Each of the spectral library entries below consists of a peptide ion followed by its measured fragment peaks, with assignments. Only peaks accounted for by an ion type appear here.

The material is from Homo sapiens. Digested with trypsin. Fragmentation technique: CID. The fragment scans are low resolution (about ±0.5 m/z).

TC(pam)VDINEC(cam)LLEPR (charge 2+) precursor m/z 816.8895
[272.3,763][y2] [401.3,753][y3] [490.3,125][b4] [514.4,217][y4] [603.4,248][b5] [627.5,242][y5] [766.6,150][y12(2+)] [787.5,438][y6]
[788.5,244][y6+i] [916.6,196][y7] [917.8,143][y7+i] [1030.7,999][y8] [1031.7,701][y8+i] [1119.6,189][b9] [1143.8,193][y9] [1144.7,126][y9+i]
[1214.7,193][b10-H2O] [1232.7,728][b10] [1233.7,412][b10+i] [1258.7,704][y10] [1259.8,350][y10+i] [1343.6,167][b11-H2O] [1344.7,276][b11-NH3] [1345.8,114][b11-NH3+i]
[1357.8,484][y11] [1358.8,322][y11+i] [1361.8,952][b11] [1362.7,721][b11+i]
Reliability: highly likely, 90%